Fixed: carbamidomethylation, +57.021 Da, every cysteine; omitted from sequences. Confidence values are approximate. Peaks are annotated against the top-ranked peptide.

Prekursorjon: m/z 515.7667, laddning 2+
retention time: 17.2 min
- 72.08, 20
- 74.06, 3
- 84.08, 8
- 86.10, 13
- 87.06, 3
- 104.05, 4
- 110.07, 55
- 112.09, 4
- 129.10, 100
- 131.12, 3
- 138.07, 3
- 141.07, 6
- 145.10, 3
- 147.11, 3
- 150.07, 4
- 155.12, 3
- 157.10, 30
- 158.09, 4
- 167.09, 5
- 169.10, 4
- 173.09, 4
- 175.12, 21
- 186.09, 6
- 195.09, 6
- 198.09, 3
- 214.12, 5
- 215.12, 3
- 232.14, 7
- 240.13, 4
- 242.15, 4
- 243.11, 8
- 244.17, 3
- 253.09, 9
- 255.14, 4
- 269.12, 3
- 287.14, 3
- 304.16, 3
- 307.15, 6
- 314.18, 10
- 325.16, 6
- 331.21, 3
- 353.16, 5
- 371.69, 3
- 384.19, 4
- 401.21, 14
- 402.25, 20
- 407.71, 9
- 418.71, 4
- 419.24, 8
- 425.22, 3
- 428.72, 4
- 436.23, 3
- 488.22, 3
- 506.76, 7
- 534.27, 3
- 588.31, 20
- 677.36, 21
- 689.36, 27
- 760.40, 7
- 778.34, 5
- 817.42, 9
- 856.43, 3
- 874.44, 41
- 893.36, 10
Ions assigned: {"Imm-V": 72.08, "Imm-T": 74.06, "Imm-R-NH3": 112.09, "a2": 129.10, "AT-CO internal": 145.10, "b2": 157.10, "y1-NH3": 158.09, "AT internal": 173.09, "y1": 175.12, "GGA internal": 186.09, "b3": 214.12, "y2-NH3": 215.12, "y2": 232.14, "GGAT internal": 287.14, "y3-NH3": 314.18, "y3": 331.21, "y8-H2O++": 371.69, "y4": 402.25, "b6-H2O": 425.22, "y10-H2O++": 428.72, "prec-H2O++": 506.76, "y6": 588.31, "y7": 689.36, "y8": 760.40, "y9": 817.42, "y10": 874.44}
Suggested sequence: GVGGATADAVGR
Confidence: 99%
Close rivals: none found
Mods: none
Elemental formula: C41H71N15O16
Mass error: -1.4 ppm
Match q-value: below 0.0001
Further peaks fit a co-eluting peptide: HDEDDFPR (2+), giving b2 253.09, y3 419.24, y4 534.27, y6 778.34, y7 893.36

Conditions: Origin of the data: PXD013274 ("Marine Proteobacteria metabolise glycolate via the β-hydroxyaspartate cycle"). This one is from Paracoccus denitrificans PD1222. Sample conditions: strain: PD1222; material: cells; time: mid-exponential phase; extract: SDS lysate, tryptic peptides (SP3). Protease for the digest: trypsin. The mass spectrometer used for acquisition was Q Exactive.